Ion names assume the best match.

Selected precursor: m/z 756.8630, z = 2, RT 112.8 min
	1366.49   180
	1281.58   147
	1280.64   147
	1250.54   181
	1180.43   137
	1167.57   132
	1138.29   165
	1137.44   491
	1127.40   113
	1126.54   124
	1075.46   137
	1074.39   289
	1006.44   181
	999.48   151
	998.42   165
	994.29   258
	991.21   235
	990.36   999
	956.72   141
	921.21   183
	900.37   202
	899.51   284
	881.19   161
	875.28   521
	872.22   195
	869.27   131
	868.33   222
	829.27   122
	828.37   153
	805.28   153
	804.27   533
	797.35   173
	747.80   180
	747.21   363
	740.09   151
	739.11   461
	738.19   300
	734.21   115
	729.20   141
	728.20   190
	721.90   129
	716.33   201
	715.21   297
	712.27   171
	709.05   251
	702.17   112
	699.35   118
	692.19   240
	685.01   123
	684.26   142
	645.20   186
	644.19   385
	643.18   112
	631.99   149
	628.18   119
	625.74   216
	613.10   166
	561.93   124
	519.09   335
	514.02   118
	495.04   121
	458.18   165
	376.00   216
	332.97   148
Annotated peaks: y2 at 332.97 | y3 at 519.09 | y5 at 747.21 | y6 at 804.27 | y7 at 875.28 | y8 at 990.36 | y9 at 1137.44 | y10 at 1250.54 | y10++ at 625.74 | b3 at 376.00 | b6 at 709.05 | b8 at 881.19 | b9 at 994.29 | b10 at 1180.43 | b11 at 1366.49 | a4 at 495.04 | precursor-H2O++ at 747.80 | y6 isotope at 805.28 | y8 isotope at 991.21 | y9 isotope at 1138.29
Proposed sequence: FDLFDAGDIWWK
Posterior probability: 0.50
Close rivals: FDIFDAGDIWWK 0.50

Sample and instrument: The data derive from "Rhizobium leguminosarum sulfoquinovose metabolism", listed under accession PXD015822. In terms of species, the sample is from Rhizobium cf. leguminosarum. The sample: material: whole cell lysate; treatment: sulfoquinovose. Enzyme used for proteolysis: trypsin. Mass spectrometer: LTQ Orbitrap Elite. Fragmentation method: CID. Fragment tolerance: 0.5 m/z.